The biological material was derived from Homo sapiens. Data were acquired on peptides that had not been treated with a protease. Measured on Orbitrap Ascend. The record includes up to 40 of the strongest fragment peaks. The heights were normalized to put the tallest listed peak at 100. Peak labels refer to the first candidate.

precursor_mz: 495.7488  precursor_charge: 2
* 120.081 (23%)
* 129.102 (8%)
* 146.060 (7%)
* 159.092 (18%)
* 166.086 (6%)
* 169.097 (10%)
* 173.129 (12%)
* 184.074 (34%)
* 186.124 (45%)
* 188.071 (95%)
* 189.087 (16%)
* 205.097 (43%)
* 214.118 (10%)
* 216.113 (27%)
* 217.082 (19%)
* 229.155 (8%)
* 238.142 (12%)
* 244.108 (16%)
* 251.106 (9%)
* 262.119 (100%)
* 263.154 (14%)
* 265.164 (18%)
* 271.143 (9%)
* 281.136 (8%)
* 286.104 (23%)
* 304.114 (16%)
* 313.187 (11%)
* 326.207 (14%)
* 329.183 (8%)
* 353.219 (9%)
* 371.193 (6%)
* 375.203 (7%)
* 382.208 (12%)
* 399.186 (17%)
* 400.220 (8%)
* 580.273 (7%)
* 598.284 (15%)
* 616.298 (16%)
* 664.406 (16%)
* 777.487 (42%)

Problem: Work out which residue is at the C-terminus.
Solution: W (tryptophan).

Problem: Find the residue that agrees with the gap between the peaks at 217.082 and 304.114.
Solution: Measured gap 87.032 versus residue mass 87.032: a match to serine (S).

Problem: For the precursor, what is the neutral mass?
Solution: With 1.00728 as the proton mass, (m/z − 1.00728) × 2 = 989.483 Da.

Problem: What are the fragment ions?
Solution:
| m/z | ion |
|---|---|
| 159.092 | immonium W |
| 189.087 | a2 |
| 205.097 | y1 |
| 217.082 | b2 |
| 244.108 | y2-H2O |
| 262.119 | y2 |
| 286.104 | b3-H2O |
| 304.114 | b3 |
| 313.187 | int IQA |
| 329.183 | int SIQ |
| 375.203 | y3 |
| 399.186 | b4-H2O |
| 400.220 | int SIQA |
| 598.284 | b6-H2O |
| 616.298 | b6 |

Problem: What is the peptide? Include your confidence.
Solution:
#1 SESIQALGW - confident

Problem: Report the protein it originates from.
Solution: Adenylyl cyclase-associated protein 1 (CAP1, Q01518), residues 135 to 143.

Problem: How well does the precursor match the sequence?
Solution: The calculated m/z equals 495.7482; accordingly, the error equals +1.2 ppm.